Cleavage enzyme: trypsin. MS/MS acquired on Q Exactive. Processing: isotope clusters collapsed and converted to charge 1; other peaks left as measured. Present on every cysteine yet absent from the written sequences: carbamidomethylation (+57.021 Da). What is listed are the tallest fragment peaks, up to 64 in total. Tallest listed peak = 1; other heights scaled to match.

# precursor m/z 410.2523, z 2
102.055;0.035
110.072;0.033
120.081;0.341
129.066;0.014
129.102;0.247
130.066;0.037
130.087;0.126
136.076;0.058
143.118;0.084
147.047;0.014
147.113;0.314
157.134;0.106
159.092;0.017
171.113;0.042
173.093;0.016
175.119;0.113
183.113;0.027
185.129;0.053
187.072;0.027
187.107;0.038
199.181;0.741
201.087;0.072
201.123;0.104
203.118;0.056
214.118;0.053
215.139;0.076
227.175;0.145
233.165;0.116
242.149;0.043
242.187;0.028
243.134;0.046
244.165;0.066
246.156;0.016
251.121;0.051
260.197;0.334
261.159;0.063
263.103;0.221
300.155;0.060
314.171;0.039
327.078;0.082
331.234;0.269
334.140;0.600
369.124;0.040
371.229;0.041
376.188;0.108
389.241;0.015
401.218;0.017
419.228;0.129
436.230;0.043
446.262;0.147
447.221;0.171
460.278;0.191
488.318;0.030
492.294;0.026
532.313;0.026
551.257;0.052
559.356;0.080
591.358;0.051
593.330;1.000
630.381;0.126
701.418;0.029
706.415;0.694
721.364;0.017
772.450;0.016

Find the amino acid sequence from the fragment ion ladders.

With a charge of 2+, the precursor at m/z 410.2523 amounts to 818.490 Da as a neutral molecule.

y series (read from the C-terminus; start 19.018, water plus a proton):
y1 147.113: +128.095 = K
y2 260.197: +113.084 = L/I
y3 331.234: +71.037 = A
y4 446.262: +115.028 = D
y5 593.330: +147.068 = F
y6 706.415: +113.085 = L/I
Step from the final y ion to the whole peptide (MH+): 113.08 = L/I

ILFDALK is the matched peptide, and its calculated mass is 818.490 Da. Note that the steps do not separate L from I.

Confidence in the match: 99%
Peak labels: y1 147.113, y2 260.197, y3 331.234, y4 446.262, y5 593.330, y6 706.415, b2 227.175, y1-H2O 129.102, y1-NH3 130.087, y2-H2O 242.187, a2 199.181, AL-CO internal 157.134, AL internal 185.129, DA internal 187.072, LF-CO internal 233.165, LF internal 261.159, FD internal 263.103, DAL internal 300.155, FDA internal 334.140, LFD internal 376.188, LFDA internal 447.221, F immonium 120.081